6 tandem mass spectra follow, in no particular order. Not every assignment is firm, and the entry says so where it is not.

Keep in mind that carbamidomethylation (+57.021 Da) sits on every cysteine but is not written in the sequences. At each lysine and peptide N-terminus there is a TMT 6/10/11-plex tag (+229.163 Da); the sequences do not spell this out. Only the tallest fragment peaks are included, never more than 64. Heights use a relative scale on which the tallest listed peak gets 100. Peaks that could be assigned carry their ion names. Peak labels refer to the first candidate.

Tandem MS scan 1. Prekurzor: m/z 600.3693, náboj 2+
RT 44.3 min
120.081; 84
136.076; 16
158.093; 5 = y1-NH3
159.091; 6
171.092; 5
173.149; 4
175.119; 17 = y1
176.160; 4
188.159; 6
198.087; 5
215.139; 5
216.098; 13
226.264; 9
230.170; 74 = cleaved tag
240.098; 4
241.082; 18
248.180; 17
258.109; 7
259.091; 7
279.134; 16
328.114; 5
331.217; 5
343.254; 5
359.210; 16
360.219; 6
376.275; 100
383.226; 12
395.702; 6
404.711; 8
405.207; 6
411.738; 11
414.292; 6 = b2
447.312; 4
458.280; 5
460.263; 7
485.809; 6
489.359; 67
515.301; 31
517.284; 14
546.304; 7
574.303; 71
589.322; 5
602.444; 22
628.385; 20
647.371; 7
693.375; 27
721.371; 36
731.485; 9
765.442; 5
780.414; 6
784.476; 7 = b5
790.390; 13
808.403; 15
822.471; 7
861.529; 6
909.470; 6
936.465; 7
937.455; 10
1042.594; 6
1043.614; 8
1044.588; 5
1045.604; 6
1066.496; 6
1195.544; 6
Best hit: ALLQELQR
Probability: 65%
Other candidates: LRWRPSR (confidence 5%); other (confidence 30%)

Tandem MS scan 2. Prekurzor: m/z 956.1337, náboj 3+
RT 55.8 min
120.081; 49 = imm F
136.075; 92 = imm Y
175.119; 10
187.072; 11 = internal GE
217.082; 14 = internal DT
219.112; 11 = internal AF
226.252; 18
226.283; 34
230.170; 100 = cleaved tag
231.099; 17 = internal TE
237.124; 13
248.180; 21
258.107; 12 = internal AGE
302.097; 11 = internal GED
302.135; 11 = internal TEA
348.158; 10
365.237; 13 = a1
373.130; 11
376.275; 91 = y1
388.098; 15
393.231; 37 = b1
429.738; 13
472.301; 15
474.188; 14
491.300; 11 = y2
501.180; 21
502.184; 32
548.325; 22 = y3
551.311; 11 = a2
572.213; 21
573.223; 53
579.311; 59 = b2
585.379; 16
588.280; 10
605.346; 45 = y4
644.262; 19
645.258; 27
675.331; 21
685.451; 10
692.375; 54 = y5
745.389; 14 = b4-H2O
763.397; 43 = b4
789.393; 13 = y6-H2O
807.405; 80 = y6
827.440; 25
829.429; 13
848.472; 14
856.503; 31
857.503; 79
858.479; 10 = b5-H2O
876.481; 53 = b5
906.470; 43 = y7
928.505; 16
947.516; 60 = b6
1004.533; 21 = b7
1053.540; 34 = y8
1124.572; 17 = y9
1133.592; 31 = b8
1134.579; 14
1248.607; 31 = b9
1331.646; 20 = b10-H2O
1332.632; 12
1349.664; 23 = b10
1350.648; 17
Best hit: YWPSLAGEDTYTEAFVDSGGDK
Probability: 99%
Other candidates: none
Precursor mass error: +1.5 ppm
Matched intensity: 65%
Order not shown by the fragments: P3-S4, Y11-E13

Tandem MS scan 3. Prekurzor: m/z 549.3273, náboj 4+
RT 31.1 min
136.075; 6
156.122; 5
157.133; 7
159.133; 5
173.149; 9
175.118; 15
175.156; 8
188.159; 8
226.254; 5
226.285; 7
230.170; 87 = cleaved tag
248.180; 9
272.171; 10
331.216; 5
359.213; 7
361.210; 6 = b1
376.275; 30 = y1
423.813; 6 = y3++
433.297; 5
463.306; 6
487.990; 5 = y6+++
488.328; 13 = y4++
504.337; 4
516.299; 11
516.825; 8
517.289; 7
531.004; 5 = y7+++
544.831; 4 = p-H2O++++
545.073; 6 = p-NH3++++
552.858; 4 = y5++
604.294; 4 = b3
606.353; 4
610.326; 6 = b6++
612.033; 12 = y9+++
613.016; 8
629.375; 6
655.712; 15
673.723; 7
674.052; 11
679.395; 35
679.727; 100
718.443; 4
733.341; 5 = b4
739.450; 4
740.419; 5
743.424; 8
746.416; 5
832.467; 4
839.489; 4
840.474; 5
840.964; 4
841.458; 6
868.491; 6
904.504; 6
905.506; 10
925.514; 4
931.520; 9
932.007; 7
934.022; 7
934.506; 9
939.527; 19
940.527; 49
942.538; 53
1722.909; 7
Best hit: MNEEKEELKK
Probability: 90%
Other candidates: none
Precursor mass error: -2.2 ppm
Matched intensity: 26%
Order not shown by the fragments: N2-E3, L8-K9

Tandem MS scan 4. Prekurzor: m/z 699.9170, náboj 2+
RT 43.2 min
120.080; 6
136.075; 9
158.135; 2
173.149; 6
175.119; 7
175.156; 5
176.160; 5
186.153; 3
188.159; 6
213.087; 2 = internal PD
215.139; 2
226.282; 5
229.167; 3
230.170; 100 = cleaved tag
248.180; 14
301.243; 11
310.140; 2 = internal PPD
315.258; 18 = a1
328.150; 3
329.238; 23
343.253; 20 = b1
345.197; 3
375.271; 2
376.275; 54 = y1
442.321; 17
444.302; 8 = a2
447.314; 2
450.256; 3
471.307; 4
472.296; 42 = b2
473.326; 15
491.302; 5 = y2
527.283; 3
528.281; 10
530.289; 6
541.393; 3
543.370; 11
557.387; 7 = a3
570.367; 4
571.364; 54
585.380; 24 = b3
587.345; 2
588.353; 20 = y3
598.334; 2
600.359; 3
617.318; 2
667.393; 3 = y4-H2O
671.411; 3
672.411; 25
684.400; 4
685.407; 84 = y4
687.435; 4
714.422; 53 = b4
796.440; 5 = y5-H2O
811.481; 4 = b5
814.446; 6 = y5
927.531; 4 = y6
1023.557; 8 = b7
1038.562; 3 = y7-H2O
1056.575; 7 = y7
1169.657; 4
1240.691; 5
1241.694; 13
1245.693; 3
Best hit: IELEPPDK
Probability: 99%
Other candidates: none
Precursor mass error: +1.6 ppm
Matched intensity: 60%
Order not shown by the fragments: none

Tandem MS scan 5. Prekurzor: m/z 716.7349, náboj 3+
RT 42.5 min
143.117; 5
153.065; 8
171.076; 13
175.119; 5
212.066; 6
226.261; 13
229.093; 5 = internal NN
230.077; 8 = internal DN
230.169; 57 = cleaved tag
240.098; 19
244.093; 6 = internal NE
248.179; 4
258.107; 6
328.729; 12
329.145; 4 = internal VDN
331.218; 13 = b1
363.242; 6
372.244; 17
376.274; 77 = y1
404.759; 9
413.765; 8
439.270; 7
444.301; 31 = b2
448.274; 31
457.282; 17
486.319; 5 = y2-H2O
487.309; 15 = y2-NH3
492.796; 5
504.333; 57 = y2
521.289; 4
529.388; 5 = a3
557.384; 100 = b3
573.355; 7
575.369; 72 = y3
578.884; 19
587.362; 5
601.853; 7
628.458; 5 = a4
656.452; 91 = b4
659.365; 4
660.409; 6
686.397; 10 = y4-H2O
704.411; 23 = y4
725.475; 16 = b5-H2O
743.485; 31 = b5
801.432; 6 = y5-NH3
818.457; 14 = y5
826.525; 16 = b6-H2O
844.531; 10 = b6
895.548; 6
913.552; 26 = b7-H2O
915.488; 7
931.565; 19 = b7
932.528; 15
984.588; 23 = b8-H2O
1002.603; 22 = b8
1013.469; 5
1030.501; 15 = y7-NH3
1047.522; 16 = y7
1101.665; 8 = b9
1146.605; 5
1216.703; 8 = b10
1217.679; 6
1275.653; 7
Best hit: TLLVSTSAVDNNEAQK
Probability: 99%
Other candidates: none
Precursor mass error: -0.5 ppm
Matched intensity: 74%
Order not shown by the fragments: none

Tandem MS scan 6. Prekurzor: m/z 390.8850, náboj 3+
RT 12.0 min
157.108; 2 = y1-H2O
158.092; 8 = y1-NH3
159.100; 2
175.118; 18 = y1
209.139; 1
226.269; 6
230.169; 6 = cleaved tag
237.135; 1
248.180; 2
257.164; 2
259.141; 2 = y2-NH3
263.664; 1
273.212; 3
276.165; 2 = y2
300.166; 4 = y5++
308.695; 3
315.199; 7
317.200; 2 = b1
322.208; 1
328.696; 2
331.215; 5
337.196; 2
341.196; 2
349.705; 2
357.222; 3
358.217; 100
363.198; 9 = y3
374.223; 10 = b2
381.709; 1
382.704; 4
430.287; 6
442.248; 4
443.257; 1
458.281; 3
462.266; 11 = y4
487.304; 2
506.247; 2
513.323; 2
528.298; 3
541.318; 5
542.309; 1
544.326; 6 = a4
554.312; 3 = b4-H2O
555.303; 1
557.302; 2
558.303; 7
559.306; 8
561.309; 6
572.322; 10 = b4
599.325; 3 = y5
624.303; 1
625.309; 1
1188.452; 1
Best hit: SGPTHVSTR
Probability: 99%
Other candidates: none
Precursor mass error: -2.1 ppm
Matched intensity: 32%
Order not shown by the fragments: P3-T4

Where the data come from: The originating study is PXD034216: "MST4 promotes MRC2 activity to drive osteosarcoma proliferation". The sample was obtained from Homo sapiens. Recorded for this sample: strain: SaOS-2; material: osteosarcoma cells; tmt mix: MST4 overexpression and empty vector control, three replicates each. Digested with trypsin. Run on Orbitrap Fusion, fragmented with HCD.